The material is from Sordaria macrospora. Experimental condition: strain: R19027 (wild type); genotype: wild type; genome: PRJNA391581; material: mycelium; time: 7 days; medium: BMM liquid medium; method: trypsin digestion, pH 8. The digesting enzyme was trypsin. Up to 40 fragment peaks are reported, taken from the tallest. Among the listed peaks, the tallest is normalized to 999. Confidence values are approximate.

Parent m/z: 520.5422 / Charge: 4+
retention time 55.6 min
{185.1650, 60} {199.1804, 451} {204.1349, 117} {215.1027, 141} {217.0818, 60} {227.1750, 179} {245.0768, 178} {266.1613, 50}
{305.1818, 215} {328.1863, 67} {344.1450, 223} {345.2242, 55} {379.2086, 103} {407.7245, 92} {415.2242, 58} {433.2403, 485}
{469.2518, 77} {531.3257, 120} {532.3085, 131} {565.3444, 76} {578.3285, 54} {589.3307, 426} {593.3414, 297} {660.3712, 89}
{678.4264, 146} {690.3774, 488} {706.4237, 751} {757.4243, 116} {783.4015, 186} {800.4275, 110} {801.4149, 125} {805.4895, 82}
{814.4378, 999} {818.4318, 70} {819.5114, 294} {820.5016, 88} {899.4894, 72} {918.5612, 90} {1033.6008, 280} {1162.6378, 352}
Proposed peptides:
  KHDVLLIVDEVQTGVGATGK: 99%
Formula: C91H155N25O30 | Calculated mass: 2078.1372 Da | Error: +1.2 ppm | Share of listed intensity explained: 73% | Cleavages seen: 13 of 19 | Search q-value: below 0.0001 | From protein: 4-aminobutyrate aminotransferase (SMACR_01953, A0A8S8ZN27) | Species: Sordaria macrospora | Precursor neutral mass: 2078.140 Da
Identified fragments:
m/z 706.4237: b6
m/z 690.3774: y8
m/z 433.2403: y5
m/z 199.1804: internal LL-CO
m/z 589.3307: y7
m/z 1162.6378: b10
m/z 593.3414: b5
m/z 819.5114: b7
m/z 1033.6008: b9
m/z 344.1450: internal VDE
m/z 305.1818: y3
m/z 227.1750: internal LL
m/z 245.0768: internal DE
m/z 678.4264: a6
m/z 215.1027: internal DV
m/z 532.3085: y6
m/z 801.4149: y9-NH3
m/z 204.1349: y2
m/z 800.4275: y9-H2O
m/z 565.3444: a5
m/z 899.4894: y10-H2O
m/z 818.4318: y9
m/z 328.1863: internal DVL
m/z 217.0818: internal DE-CO
m/z 415.2242: y5-H2O
m/z 266.1613: b2